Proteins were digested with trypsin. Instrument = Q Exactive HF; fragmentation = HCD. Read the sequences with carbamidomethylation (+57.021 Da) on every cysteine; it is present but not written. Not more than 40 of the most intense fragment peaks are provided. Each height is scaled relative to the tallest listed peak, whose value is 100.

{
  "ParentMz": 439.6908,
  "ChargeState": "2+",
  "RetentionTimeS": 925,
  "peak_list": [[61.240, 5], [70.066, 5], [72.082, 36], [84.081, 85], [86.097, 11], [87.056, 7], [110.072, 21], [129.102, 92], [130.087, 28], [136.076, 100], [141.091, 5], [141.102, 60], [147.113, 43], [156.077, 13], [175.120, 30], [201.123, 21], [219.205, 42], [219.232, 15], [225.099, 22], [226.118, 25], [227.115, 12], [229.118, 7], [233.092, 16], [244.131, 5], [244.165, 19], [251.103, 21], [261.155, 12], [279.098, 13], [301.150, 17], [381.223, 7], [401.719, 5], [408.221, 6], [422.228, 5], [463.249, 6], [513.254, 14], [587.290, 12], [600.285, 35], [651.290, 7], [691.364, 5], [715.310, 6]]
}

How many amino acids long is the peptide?
Number of residues: 8.

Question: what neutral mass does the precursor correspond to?
Taking the proton mass 1.00728 off the m/z and then multiplying by 2 gives 877.367 Da.

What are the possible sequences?
YDSGSGHR
Match probability: 99%

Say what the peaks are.
imm H = 110.072, imm Y = 136.076, y1 = 175.120, a2 = 251.103, b2 = 279.098, y5 = 513.254, y6 = 600.285, y7 = 715.310